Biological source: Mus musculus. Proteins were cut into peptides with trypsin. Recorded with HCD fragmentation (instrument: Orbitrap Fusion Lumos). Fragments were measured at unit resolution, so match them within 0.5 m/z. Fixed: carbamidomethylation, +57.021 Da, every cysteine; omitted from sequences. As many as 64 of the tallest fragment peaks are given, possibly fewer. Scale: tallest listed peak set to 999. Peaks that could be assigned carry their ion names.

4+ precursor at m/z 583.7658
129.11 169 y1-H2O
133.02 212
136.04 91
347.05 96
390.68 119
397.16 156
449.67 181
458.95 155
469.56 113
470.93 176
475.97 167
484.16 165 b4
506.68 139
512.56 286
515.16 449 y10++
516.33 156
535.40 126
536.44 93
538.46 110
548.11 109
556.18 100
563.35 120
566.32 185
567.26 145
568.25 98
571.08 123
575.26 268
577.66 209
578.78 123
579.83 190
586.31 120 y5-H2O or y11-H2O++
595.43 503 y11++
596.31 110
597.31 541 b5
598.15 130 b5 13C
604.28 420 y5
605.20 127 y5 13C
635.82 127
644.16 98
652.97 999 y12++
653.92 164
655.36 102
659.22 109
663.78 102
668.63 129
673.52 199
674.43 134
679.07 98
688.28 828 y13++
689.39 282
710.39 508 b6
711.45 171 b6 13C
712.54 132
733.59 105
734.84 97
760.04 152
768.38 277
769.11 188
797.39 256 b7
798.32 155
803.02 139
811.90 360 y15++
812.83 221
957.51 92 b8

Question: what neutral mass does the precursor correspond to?
2331.034 Da, found by subtracting 1.00728 from the m/z and multiplying the difference by 4.

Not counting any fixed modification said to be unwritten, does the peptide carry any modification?
No, none.

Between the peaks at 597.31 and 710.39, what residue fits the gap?
The gap amounts to 113.08; the matching residue is leucine or isoleucine (L/I) at residue mass 113.08.

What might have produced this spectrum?
KPEELLSCADCGSSGHPSCLK
Confidence: 99%
Lower-ranked matches: none found

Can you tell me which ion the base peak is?
m/z 652.97 is due to y12++, that is, the last 12 residues (DCGSSGHPSCLK), charge 2+.

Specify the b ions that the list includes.
b4, b5, b6, b7 and b8.